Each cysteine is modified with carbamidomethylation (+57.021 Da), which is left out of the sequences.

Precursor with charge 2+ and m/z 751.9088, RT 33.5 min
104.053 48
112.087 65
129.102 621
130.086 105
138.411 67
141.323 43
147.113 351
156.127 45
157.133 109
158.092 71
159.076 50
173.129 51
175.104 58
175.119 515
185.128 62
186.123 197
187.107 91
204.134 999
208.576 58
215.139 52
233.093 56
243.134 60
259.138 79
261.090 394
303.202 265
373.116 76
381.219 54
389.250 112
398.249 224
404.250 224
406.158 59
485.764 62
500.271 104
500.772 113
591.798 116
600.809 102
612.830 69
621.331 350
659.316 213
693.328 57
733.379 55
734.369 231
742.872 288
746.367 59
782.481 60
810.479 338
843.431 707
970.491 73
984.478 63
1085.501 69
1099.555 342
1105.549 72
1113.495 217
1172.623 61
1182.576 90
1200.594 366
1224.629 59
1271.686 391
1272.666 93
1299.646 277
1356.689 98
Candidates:
  ALGRPTTLCETVGK (prob. 90%)
Modified residues: only the fixed ones
Chemical formula: C63H111N19O21S
Mass error: +7.2 ppm
Intensity explained: 48%
Backbone bonds with an ion: 8 of 13
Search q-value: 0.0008
Taxon: Homo sapiens
Precursor neutral mass: 1501.803 Da
Peak annotations:
m/z 147.113: y1
m/z 204.134: y2
m/z 303.202: y3
m/z 404.250: y4
m/z 693.328: y6
m/z 1105.549: y10
m/z 185.128: b2
m/z 398.249: b4
m/z 810.479: b8
m/z 485.764: b9 2+
m/z 1099.555: b10
m/z 1200.594: b11
m/z 600.809: b11 2+
m/z 1356.689: b13
m/z 129.102: y1-H2O
m/z 130.086: y1-NH3
m/z 186.123: y2-H2O
m/z 187.107: y2-NH3
m/z 381.219: b4-NH3
m/z 1182.576: b11-H2O
m/z 591.798: b11-H2O 2+
m/z 157.133: a2
m/z 782.481: a8
m/z 112.087: Imm-R-NH3

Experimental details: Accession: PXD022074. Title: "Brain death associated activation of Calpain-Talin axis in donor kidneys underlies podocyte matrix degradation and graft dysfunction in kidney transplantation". Taxonomy: Homo sapiens. Conditions of this sample: run type: fraction series; material: kidney cortex biopsy, pooled; fraction: gel slice 12. Digestion of the proteins employed trypsin. Instrument = Q Exactive HF.